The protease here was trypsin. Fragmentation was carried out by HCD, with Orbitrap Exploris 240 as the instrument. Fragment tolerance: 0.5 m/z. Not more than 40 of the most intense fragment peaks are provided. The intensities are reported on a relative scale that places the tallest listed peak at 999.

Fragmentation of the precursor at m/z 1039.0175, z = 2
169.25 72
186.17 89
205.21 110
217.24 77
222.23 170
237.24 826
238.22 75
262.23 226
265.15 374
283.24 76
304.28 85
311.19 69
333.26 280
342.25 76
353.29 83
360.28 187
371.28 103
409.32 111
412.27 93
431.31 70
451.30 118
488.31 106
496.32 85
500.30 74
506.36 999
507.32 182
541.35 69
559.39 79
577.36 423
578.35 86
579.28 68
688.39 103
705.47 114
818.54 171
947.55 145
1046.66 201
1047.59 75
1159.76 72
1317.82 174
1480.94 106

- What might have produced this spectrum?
  TYFGQYGTIVELQAPFDK - very strong

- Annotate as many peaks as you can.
  237.24 (a2), 262.23 (y2), 265.15 (b2), 409.32 (y3), 412.27 (b3), 451.30 (b4-H2O), 488.31 (y4-H2O), 506.36 (y4), 507.32 (y4 13C), 559.39 (y5-H2O), 577.36 (y5), 578.35 (y5 13C), 688.39 (y6-NH3), 705.47 (y6), 818.54 (y7), 947.55 (y8), 1046.66 (y9), 1047.59 (y9 13C), 1159.76 (y10), 1317.82 (y12), 1480.94 (y13)

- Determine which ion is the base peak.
  Assignment for m/z 506.36: y4, i.e. the last 4 residues (PFDK), charge 1+.